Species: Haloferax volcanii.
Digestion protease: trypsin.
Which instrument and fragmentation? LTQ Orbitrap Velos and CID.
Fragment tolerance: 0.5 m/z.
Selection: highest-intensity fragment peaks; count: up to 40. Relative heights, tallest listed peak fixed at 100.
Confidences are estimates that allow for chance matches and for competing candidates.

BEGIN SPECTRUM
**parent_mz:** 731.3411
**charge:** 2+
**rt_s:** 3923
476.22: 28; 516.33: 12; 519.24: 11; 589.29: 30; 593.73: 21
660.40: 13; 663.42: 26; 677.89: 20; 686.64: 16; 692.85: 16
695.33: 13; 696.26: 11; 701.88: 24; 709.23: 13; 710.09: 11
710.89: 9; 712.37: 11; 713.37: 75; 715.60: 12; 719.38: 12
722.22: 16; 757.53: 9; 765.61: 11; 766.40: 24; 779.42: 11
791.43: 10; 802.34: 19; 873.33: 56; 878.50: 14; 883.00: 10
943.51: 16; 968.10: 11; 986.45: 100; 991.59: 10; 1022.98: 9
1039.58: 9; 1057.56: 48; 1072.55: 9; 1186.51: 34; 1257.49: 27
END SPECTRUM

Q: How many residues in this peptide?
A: Peptide length = 14 residues.

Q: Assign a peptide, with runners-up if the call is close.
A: LFEEGPEALAEADA
Conf.: firm, 99%

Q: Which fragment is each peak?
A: y5 at 476.22, b4 at 519.24, y6 at 589.29, y7 at 660.40, precursor-H2O 2+ at 722.22, b7 at 802.34, b8 at 873.33, y10 at 943.51, b9 at 986.45, b10-H2O at 1039.58, b10 at 1057.56, y11 at 1072.55, b11 at 1186.51, b12 at 1257.49

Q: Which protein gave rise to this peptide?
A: Flagellar hook-basal body complex protein FliE (fliE, A0A558GAD8), residues 176 to 189.

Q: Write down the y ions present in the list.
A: y5, y6, y7, y10 and y11.